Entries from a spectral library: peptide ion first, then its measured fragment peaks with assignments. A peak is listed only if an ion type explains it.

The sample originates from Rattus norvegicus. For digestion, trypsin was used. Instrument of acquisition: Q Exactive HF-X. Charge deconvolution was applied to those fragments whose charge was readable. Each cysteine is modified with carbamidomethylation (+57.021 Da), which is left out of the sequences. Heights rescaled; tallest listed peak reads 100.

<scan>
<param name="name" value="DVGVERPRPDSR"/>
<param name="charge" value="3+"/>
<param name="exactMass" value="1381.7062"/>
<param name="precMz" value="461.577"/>
<msms>
<Peak mz="102.06" rel="4" ann="imm(E)"/>
<Peak mz="112.09" rel="6" ann="imm(R-NH3)"/>
<Peak mz="129.10" rel="31" ann="VG-CO internal"/>
<Peak mz="157.10" rel="4" ann="VG internal"/>
<Peak mz="158.09" rel="2" ann="y1-NH3"/>
<Peak mz="175.12" rel="10" ann="y1"/>
<Peak mz="187.11" rel="78" ann="a2"/>
<Peak mz="215.10" rel="9" ann="b2"/>
<Peak mz="245.13" rel="2" ann="y2-NH3"/>
<Peak mz="262.15" rel="71" ann="y2"/>
<Peak mz="272.12" rel="6" ann="b3"/>
<Peak mz="364.20" rel="4" ann="y6²⁺"/>
<Peak mz="390.21" rel="5" ann="y10³⁺"/>
<Peak mz="433.73" rel="3" ann="y7-NH3²⁺"/>
<Peak mz="442.25" rel="6" ann="y7²⁺"/>
<Peak mz="455.90" rel="2" ann="parent-NH3³⁺"/>
<Peak mz="466.24" rel="2" ann="PRPD internal"/>
<Peak mz="474.23" rel="5" ann="y4"/>
<Peak mz="575.81" rel="4" ann="y10-H2O²⁺"/>
<Peak mz="584.81" rel="8" ann="y10²⁺"/>
<Peak mz="710.36" rel="3" ann="y6-NH3"/>
<Peak mz="883.49" rel="12" ann="y7"/>
<Peak mz="995.51" rel="9" ann="y8-NH3"/>
<Peak mz="1006.54" rel="12" ann="b9"/>
<Peak mz="1012.52" rel="6" ann="y8"/>
<Peak mz="1094.56" rel="4" ann="y9-NH3"/>
<Peak mz="1121.57" rel="27" ann="b10"/>
<Peak mz="1151.59" rel="48" ann="y10-NH3"/>
<Peak mz="1267.68" rel="59" ann="y11"/>
<Peak mz="1382.72" rel="100" ann="parent"/>
</msms>
</scan>
Confidence: near certain, 99%

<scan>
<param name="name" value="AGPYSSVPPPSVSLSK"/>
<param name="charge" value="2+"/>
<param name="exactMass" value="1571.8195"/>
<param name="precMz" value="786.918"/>
<msms>
<Peak mz="129.10" rel="7" ann="y1-H2O"/>
<Peak mz="136.08" rel="5" ann="imm(Y)"/>
<Peak mz="147.11" rel="5" ann="y1"/>
<Peak mz="155.08" rel="4" ann="GP internal"/>
<Peak mz="226.12" rel="7" ann="b3"/>
<Peak mz="233.13" rel="16" ann="PY-CO internal"/>
<Peak mz="234.14" rel="5" ann="y2"/>
<Peak mz="261.12" rel="6" ann="PY internal"/>
<Peak mz="284.16" rel="3" ann="SVP internal"/>
<Peak mz="330.15" rel="7" ann="PYS-H2O internal"/>
<Peak mz="348.16" rel="7" ann="PYS internal"/>
<Peak mz="361.19" rel="10" ann="a4"/>
<Peak mz="389.18" rel="3" ann="b4"/>
<Peak mz="434.27" rel="3" ann="y4"/>
<Peak mz="458.20" rel="3" ann="b5-H2O"/>
<Peak mz="476.21" rel="3" ann="b5"/>
<Peak mz="478.27" rel="6" ann="PPPSV internal"/>
<Peak mz="565.30" rel="3" ann="PPPSVS internal"/>
<Peak mz="644.30" rel="4" ann="b7-H2O"/>
<Peak mz="717.42" rel="9" ann="y7"/>
<Peak mz="814.47" rel="24" ann="y8"/>
<Peak mz="893.51" rel="6" ann="y9-H2O"/>
<Peak mz="911.52" rel="100" ann="y9"/>
<Peak mz="1010.59" rel="5" ann="y10"/>
<Peak mz="1184.66" rel="3" ann="y12"/>
</msms>
</scan>
Confidence: near certain, 99%

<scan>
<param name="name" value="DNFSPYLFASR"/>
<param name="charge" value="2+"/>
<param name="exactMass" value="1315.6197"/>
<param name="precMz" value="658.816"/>
<msms>
<Peak mz="120.08" rel="100" ann="imm(F)"/>
<Peak mz="136.08" rel="73" ann="imm(Y)"/>
<Peak mz="175.12" rel="18" ann="y1"/>
<Peak mz="202.08" rel="9" ann="a2"/>
<Peak mz="212.07" rel="8" ann="b2-H2O"/>
<Peak mz="213.05" rel="7" ann="b2-NH3"/>
<Peak mz="230.08" rel="55" ann="b2"/>
<Peak mz="374.21" rel="7" ann="PYL internal"/>
<Peak mz="377.15" rel="7" ann="b3"/>
<Peak mz="480.26" rel="17" ann="y4"/>
<Peak mz="593.34" rel="10" ann="y5"/>
<Peak mz="756.41" rel="9" ann="y6"/>
<Peak mz="853.46" rel="58" ann="y7"/>
<Peak mz="940.49" rel="32" ann="y8"/>
<Peak mz="1087.56" rel="6" ann="y9"/>
</msms>
</scan>
Confidence: near certain, 99%

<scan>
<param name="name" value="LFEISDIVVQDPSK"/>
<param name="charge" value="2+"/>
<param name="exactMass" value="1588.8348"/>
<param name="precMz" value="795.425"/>
<msms>
<Peak mz="101.07" rel="9" ann="imm(Q)"/>
<Peak mz="102.06" rel="12" ann="imm(E)"/>
<Peak mz="120.08" rel="80" ann="imm(F)"/>
<Peak mz="129.10" rel="33" ann="y1-H2O"/>
<Peak mz="130.09" rel="45" ann="y1-NH3"/>
<Peak mz="147.11" rel="21" ann="y1"/>
<Peak mz="233.17" rel="88" ann="a2"/>
<Peak mz="261.16" rel="100" ann="b2"/>
<Peak mz="316.15" rel="17" ann="ISD internal"/>
<Peak mz="390.20" rel="53" ann="b3"/>
<Peak mz="415.22" rel="24" ann="SDIV internal"/>
<Peak mz="446.22" rel="18" ann="y4"/>
<Peak mz="574.28" rel="18" ann="y5"/>
<Peak mz="673.35" rel="36" ann="y6"/>
<Peak mz="772.41" rel="33" ann="y7"/>
<Peak mz="1000.51" rel="13" ann="y9"/>
<Peak mz="1087.56" rel="49" ann="y10"/>
<Peak mz="1200.65" rel="10" ann="y11"/>
<Peak mz="1329.68" rel="10" ann="y12"/>
</msms>
</scan>
Confidence: near certain, 99%